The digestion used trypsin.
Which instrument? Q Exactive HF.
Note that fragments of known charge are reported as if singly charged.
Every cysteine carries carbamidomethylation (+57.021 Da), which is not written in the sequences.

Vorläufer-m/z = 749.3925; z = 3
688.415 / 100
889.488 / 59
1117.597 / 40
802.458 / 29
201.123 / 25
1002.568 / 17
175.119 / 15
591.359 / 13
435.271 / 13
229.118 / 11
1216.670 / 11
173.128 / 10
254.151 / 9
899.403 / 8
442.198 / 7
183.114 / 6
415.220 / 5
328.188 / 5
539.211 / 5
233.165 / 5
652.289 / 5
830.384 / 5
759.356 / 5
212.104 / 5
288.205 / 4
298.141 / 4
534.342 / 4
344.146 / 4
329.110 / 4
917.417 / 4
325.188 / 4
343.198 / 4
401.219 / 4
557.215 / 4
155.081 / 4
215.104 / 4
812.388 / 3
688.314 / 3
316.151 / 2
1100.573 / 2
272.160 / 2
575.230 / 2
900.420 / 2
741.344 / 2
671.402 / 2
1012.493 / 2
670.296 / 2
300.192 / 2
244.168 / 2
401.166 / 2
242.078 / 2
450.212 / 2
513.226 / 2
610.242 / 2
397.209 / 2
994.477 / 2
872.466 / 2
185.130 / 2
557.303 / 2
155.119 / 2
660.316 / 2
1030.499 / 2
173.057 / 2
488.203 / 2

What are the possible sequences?
LDDGSSIAASLVDISNPGVFIR
Chance of being right: 99%
Runners-up: none found

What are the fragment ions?
155.081 is int(PG), 173.057 is int(DG), 175.119 is y1, 185.130 is int(IA), 201.123 is a2, 212.104 is int(NP), 215.104 is int(VD), 229.118 is b2, 254.151 is int(PGV), 272.160 is int(SIA), 288.205 is y2, 300.192 is int(SLV), 316.151 is a3, 328.188 is int(LVD), 343.198 is int(SIAA), 344.146 is b3, 401.166 is b4, 401.219 is int(PGVF), 415.220 is int(SLVD), 435.271 is y3, 488.203 is b5, 534.342 is y4, 557.215 is b6-H2O, 575.230 is b6, 591.359 is y5, 660.316 is a7, 670.296 is b7-H2O, 688.314 is b7, 688.415 is y6, 741.344 is b8-H2O, 759.356 is b8, 802.458 is y7, 812.388 is b9-H2O, 830.384 is b9, 872.466 is y8-NH3, 889.488 is y8, 899.403 is b10-H2O, 917.417 is b10, 1002.568 is y9, 1012.493 is b11-H2O, 1030.499 is b11, 1100.573 is y10-NH3, 1117.597 is y10, 1216.670 is y11

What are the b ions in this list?
b2, b3, b4, b5, b6, b7, b8, b9, b10 and b11.

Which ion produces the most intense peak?
m/z: 688.415 | Ion: y6 | Description: the last 6 residues (PGVFIR), charge 1+

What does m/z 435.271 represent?
The ion at m/z 435.271 is y3, corresponding to the last 3 residues (FIR), charge 1+.